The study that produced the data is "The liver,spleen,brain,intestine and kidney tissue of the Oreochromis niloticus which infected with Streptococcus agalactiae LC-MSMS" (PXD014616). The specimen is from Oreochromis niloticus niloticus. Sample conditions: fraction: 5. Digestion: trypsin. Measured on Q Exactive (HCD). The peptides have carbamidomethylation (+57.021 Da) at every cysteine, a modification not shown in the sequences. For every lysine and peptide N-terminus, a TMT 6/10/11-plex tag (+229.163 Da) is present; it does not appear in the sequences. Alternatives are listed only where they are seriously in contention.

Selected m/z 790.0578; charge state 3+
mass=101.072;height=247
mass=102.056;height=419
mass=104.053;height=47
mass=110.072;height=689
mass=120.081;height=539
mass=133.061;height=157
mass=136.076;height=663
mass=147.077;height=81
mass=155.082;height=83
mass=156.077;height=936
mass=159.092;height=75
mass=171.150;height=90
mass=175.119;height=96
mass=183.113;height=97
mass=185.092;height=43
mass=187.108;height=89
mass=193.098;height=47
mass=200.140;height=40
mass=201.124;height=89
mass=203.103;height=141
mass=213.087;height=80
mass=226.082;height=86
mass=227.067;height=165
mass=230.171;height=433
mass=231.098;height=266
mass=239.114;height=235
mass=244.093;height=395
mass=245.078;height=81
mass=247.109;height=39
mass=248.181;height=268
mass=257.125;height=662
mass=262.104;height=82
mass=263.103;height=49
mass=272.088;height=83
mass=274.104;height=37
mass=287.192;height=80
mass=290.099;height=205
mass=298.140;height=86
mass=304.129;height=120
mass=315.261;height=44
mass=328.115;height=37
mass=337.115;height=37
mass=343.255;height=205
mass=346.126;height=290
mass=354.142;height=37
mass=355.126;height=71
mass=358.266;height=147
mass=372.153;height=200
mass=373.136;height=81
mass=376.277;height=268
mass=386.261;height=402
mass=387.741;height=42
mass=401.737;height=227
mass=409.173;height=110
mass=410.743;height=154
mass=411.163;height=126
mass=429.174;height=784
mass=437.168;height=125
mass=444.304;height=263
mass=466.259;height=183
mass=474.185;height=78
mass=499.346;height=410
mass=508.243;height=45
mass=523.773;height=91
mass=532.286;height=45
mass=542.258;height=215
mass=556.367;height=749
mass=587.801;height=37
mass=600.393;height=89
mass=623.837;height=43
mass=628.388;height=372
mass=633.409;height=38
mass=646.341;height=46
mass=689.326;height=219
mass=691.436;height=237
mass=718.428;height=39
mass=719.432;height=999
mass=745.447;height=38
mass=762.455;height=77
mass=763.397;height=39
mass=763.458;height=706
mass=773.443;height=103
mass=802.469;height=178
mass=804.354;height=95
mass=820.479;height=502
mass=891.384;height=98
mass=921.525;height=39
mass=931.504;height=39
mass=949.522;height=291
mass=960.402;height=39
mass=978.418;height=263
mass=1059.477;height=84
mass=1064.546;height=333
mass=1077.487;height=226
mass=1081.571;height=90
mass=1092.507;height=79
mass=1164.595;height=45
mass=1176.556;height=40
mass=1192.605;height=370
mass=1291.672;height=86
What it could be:
#1 GVLGYTEDQVVSSDFIGDTH (prob. 99%)
Elemental formula: C101[13C]4H159N24[15N]O37 | Bonds covered: 19 of 19 | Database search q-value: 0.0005 | Observed mass: 2367.152 Da | Cleavage: one end was not made by the enzyme
Assigned peaks:
y1: 156.077
y2: 257.125
y3: 372.153
y4: 429.174
y5: 542.258
y6: 689.326
y7: 804.354
y8: 891.384
y9: 978.418
y10: 1077.487
y11: 1176.556
b1: 287.192
b2: 386.261
b3: 499.346
b4: 556.367
b5: 719.432
b6: 820.479
b7: 949.522
b8: 1064.546
b9: 1192.605
b10: 1291.672
y2-18: 239.114
y3-18: 354.142
y4-18: 411.163
y9-18: 960.402
y10-18: 1059.477
b6-18: 802.469
b7-18: 931.504
a2: 358.266
a5: 691.436
a7: 921.525
internal-VS: 187.108
internal-TE-28: 203.103
internal-TE-18: 213.087
internal-ED-18: 227.067
internal-TE: 231.098
internal-DQ: 244.093
internal-ED: 245.078
internal-DF: 263.103
internal-SSD-18: 272.088
internal-GDT: 274.104
internal-SSD: 290.099
internal-TED-18: 328.115
internal-TED: 346.126
internal-EDQ-18: 355.126
internal-EDQ: 373.136
internal-SSDF: 437.168
internal-TEDQ: 474.185
imm. Q: 101.072
imm. E: 102.056
imm. H: 110.072
imm. F: 120.081
imm. Y: 136.076
intact tag: 230.171